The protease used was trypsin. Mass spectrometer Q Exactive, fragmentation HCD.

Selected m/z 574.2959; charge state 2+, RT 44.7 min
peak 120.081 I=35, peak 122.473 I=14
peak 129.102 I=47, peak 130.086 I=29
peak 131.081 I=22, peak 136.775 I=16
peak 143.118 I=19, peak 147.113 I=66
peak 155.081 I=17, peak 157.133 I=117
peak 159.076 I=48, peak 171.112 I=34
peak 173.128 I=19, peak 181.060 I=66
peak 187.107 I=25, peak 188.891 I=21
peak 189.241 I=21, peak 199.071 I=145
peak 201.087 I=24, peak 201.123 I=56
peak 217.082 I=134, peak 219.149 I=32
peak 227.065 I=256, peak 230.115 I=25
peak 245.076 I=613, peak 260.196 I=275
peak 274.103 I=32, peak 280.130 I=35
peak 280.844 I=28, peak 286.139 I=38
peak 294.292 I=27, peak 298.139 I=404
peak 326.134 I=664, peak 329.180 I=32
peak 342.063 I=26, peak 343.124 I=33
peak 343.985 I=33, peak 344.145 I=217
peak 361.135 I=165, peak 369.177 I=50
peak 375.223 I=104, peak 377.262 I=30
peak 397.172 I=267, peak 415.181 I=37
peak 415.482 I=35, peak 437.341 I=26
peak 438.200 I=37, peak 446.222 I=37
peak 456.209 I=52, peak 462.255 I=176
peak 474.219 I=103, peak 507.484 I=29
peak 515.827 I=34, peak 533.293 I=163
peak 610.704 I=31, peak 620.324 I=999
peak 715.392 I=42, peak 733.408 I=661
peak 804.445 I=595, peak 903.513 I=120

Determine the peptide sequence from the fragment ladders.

The neutral mass is 1146.577 Da for the 2+ precursor at m/z 574.2959.

y ladder, starting at 19.018 for water plus a proton, read from the C-terminus:
y1 147.113: +128.095 = K
y2 260.196: +113.083 = L/I
y3 375.223: +115.027 = D
y4 462.255: +87.032 = S
y5 533.293: +71.038 = A
y6 620.324: +87.031 = S
y7 733.408: +113.084 = L/I
y8 804.445: +71.037 = A
y9 903.513: +99.068 = V
Beyond the last y ion, up to the whole peptide (MH+): 244.07 = a gap that fits D + E, or M(+15.99) + P (order open)

Starting from a proton (1.007), the b series reads from the N-terminus:
b2 245.076: +244.069 = a gap that fits D + E, or M(+15.99) + P (order open)
b3 344.145: +99.069 = V
b4 415.181: +71.036 = A

From these steps alone: [244.069 Da]VALSASDLK. Any L could be I.

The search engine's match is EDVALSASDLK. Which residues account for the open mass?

The gap of 244.069 is ED, calculated 244.070.
Calculated mass 1146.577 Da; observed 1146.577 Da.

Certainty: near certain
Assigned peaks:
y1 147.11
y2 260.20
y3 375.22
y4 462.26
y5 533.29
y6 620.32
y7 733.41
y8 804.45
y9 903.51
b2 245.08
b3 344.15
b4 415.18
y1-18 129.10
y1-17 130.09
y7-18 715.39
b2-18 227.07
b3-18 326.13
b4-18 397.17
a2 217.08
int. SA-28 131.08
int. VA-28 143.12
int. SA 159.08
int. VA 171.11
int. LS-28 173.13
int. LS 201.12
int. ASD 274.10
int. DVA 286.14
int. SASD 361.14